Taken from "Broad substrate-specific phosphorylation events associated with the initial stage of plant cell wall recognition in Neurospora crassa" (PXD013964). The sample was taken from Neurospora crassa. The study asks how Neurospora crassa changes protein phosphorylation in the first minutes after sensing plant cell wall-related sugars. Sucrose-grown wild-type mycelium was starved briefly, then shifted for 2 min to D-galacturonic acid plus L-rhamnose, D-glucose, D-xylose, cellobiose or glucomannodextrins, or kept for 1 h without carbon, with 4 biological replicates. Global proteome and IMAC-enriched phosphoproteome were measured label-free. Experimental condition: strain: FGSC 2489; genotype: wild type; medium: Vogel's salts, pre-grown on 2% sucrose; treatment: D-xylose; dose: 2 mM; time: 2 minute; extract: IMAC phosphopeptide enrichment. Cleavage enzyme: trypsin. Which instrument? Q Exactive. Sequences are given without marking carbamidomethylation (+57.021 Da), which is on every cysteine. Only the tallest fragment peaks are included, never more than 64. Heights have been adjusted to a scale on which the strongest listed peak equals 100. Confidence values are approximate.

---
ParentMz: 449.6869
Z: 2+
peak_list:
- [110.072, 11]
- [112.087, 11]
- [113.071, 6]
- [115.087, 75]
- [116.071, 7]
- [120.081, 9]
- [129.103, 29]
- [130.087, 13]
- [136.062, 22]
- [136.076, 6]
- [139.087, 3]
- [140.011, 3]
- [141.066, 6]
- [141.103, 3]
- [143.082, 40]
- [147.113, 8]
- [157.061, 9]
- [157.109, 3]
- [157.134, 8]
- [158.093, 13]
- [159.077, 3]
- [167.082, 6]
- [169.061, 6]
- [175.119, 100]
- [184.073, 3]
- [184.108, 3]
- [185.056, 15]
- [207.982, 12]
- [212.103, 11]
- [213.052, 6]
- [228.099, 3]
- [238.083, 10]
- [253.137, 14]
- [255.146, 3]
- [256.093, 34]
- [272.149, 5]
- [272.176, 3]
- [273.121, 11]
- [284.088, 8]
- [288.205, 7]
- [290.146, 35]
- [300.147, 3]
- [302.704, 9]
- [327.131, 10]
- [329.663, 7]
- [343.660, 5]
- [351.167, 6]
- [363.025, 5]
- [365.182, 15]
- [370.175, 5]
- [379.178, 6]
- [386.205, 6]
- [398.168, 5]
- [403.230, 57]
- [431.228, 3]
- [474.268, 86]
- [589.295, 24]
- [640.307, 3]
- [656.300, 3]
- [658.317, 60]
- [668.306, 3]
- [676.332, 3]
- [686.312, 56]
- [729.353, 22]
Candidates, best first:
1) AAS[Phospho]DALDR | confident, 99%
Share of listed intensity explained: 60% | Backbone bonds with an ion: 6 of 7 | Source protein: Bacteriophage T5 Orf172 DNA-binding domain-containing protein (NCU01211, Q1K834) | Residues: 257-264 | Taxon: Neurospora crassa | Precursor neutral mass: 897.359 Da | Stretches of unproven order: none
Peak assignments:
y1: 175.119
y2: 290.146
y3: 403.230
y4: 474.268
y5: 589.295
b2: 143.082
y1-H2O: 157.109
y1-NH3: 158.093
y2-NH3: 273.121
y3-NH3: 386.205
y6-H3PO4: 658.317
y6-H3PO4²⁺: 329.663
y7-H3PO4: 729.353
y7-H3PO4²⁺: 365.182
b3-H3PO4: 212.103
b4-H3PO4: 327.131
b5-H3PO4: 398.168
a2: 115.087
R-NH3 immonium: 112.087